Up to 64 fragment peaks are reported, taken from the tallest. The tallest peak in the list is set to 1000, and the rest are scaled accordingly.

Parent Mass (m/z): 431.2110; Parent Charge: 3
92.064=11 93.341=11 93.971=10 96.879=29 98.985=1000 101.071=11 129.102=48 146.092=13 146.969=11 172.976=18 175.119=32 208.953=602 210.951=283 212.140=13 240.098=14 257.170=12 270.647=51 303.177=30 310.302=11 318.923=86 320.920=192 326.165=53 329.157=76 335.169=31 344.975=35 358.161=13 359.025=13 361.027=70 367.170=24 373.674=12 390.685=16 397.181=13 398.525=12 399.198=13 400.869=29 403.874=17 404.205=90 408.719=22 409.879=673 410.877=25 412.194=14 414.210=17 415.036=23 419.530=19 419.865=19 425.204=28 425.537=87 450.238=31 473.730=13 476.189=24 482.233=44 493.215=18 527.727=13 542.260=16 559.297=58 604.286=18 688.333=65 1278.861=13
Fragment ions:
mz,ion
175.12,y1 +R
303.18,y2 +Q
559.30,y4 +QQ
688.33,y5 +E
408.72,y6^2+ +K
482.23,y7^2+ +M[Oxidation]
329.16,b3 +GRD
476.19,b4 +M[Oxidation]
604.29,b5 +K
367.17,b6^2+ +E
414.21,y3-17
542.26,y4-17
450.24,y7-64^2+
473.73,y7-17^2+
412.19,b4-64
358.16,b6-18^2+
409.88,parent-64^3+
425.20,parent-18^3+
425.54,parent-17^3+
101.07,imm(Q)
Possible identities:
1) GRDM[Oxidation]KEQQQR (0.90)
Mods: oxidation on M4 | Calculated mass: 1290.6099 Da | Error: +1.0 ppm | Explained intensity: 31% | Bonds covered: 6 of 9 | Protein: RNA polymerase-associated protein RTF1 (RTF1, P53064) | Protein positions: 127-136 | Taxon: Saccharomyces cerevisiae

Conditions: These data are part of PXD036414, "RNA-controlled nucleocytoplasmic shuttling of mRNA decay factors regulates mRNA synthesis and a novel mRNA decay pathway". Material from Saccharomyces cerevisiae was analysed. Sample conditions: treatment: anti-FLAG pull-down (bait Xrn1-FLAG); extract: SDS-PAGE in-gel tryptic digest. Cleavage enzyme: trypsin. Spectra from Q Exactive, fragmentation method HCD.